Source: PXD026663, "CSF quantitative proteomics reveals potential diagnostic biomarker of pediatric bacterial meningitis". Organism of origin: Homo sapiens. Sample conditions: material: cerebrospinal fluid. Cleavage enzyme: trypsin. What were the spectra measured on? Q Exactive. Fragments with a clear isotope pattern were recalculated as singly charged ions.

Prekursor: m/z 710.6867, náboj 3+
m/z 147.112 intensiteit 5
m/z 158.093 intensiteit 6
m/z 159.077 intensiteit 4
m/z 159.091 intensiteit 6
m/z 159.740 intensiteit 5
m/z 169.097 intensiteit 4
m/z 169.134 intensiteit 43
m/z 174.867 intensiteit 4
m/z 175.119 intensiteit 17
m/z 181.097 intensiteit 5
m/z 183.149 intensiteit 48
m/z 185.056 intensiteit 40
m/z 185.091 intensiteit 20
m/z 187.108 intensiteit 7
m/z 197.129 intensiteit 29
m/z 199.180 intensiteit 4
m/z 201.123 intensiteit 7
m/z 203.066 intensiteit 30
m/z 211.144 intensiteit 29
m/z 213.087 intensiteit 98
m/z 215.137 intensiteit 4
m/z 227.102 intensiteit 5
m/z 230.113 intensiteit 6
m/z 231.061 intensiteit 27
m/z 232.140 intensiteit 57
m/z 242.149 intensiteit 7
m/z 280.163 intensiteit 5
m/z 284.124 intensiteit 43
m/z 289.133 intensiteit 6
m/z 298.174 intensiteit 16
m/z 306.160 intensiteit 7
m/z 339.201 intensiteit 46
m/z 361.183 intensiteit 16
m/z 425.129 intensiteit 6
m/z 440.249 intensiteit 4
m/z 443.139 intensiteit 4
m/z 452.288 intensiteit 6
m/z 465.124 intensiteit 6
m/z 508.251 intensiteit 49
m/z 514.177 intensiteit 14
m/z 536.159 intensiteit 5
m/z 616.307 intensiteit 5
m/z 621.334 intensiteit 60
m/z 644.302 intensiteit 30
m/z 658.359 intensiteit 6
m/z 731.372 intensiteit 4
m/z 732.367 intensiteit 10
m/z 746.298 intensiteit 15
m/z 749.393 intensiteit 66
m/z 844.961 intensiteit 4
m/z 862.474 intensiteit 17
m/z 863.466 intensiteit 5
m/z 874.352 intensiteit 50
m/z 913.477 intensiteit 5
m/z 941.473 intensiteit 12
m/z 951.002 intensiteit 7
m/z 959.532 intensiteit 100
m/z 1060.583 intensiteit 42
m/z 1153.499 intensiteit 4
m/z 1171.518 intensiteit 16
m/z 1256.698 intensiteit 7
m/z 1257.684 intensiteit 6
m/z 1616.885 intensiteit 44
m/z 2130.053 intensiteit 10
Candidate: DDPDAPLQPVTPLQLFEGR plus a sodium ion in place of a proton (+21.982 Da), site not determined
Match probability: 90%
Observed mass: 2129.038 Da
Assigned peaks: 158.093 (y1-NH3) | 169.097 (internal-AP) | 169.134 (internal-PV-CO) | 175.119 (y1) | 181.097 (y3++) | 183.149 (internal-PL-CO) | 185.091 (internal-DP-CO) | 197.129 (internal-PV) | 201.123 (internal-VT) | 203.066 (a2) | 211.144 (internal-PL) | 213.087 (internal-DP) | 231.061 (b2) | 232.140 (y2) | 242.149 (internal-LQ) | 280.163 (internal-PVT-H2O) | 298.174 (internal-PVT) | 339.201 (internal-PLQ) | 361.183 (y3) | 440.249 (internal-TPLQ) | 452.288 (internal-PLQL) | 465.124 (b4) | 508.251 (y4) | 536.159 (b5) | 621.334 (y5) | 644.302 (internal-PD[+21.9819]APLQ) | 732.367 (y6-NH3) | 746.298 (b7) | 749.393 (y6) | 862.474 (y7) | 874.352 (b8) | 959.532 (y8) | 1060.583 (y9) | 1153.499 (b11-H2O) | 1171.518 (b11) | 1256.698 (y11) | 2130.053 (parent)